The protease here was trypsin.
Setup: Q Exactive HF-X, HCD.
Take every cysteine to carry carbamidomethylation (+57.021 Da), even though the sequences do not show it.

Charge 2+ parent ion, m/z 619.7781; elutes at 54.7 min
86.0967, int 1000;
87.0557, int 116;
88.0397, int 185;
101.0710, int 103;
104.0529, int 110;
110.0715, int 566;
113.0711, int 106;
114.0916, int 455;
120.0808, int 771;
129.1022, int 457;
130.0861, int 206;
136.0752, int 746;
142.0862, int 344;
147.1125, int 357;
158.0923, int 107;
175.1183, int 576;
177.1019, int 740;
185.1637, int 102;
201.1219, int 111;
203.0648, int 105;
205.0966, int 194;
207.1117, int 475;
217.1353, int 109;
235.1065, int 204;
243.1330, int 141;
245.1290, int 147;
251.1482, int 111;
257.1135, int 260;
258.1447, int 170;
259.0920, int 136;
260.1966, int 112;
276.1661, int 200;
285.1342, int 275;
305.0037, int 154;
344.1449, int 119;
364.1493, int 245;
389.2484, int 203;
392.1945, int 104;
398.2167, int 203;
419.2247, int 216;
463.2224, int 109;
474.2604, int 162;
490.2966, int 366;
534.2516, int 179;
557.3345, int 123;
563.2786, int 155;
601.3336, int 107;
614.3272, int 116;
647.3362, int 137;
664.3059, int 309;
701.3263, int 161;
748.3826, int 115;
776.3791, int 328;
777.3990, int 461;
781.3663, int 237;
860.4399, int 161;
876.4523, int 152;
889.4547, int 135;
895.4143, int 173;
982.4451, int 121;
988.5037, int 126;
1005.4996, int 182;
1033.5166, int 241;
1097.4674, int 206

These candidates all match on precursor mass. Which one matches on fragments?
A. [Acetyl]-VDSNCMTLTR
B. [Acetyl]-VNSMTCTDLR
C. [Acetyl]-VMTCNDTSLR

Choice A ([Acetyl]-VDSNCMTLTR). b and y ions matched in the spectrum: 11 for A, 4 for B and 3 for C.

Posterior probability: 99%
Identified fragments: y1 175.1183 | y2 276.1661 | y3 389.2484 | y4 490.2966 | y6 781.3663 | y7 895.4143 | y8 982.4451 | y9 1097.4674 | b1 142.0862 | b2 257.1135 | b3 344.1449 | y1-NH3 158.0923 | a1 114.0916 | imm. L/I 86.0967 | imm. N 87.0557 | imm. D 88.0397 | imm. M 104.0529